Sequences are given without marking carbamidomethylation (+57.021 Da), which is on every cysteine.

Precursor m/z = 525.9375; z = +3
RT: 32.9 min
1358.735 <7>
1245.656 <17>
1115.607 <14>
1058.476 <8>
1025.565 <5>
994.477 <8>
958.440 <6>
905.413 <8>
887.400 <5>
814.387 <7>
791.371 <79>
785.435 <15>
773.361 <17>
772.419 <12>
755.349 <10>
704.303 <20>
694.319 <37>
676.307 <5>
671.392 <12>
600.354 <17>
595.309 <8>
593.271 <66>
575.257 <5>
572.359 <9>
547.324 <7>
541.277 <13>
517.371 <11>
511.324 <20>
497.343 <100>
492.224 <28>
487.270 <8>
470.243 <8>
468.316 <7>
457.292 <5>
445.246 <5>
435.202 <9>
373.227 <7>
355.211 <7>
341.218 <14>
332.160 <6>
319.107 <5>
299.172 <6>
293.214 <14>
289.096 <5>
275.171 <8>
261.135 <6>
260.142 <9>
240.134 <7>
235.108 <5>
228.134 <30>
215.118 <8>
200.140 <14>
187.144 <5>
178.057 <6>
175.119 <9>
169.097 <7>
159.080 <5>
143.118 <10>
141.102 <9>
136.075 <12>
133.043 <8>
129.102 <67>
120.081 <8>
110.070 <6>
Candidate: MKLNIANPTTGCQK
P(correct): 99%
Molecular formula: C65H114N20O21S2
Error: -0.1 ppm
Cleavages seen: 11 of 13
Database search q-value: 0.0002
Order taken from the database: M1-K2, Q13-K14
Ions assigned: y1-H2O at 129.102, C(cam) immonium at 133.043, b2 at 260.142, y2 at 275.171, int(NIA) at 299.172, int(TGC) at 319.107, int(LNI) at 341.218, b3 at 373.227, y3 at 435.202, b4-NH3 at 470.243, b4 at 487.270, y4 at 492.224, a5 at 572.359, y5-H2O at 575.257, y5 at 593.271, b5 at 600.354, b6 at 671.392, y6-H2O at 676.307, y6 at 694.319, y7-H2O at 773.361, b7 at 785.435, y7 at 791.371, y8-H2O at 887.400, y8 at 905.413, y9-H2O at 958.440

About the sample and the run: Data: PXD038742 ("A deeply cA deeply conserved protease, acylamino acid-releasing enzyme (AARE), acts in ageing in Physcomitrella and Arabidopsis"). Recorded for this sample: organism: Physcomitrella patens. The sample was digested using trypsin. These spectra were measured on Q Exactive.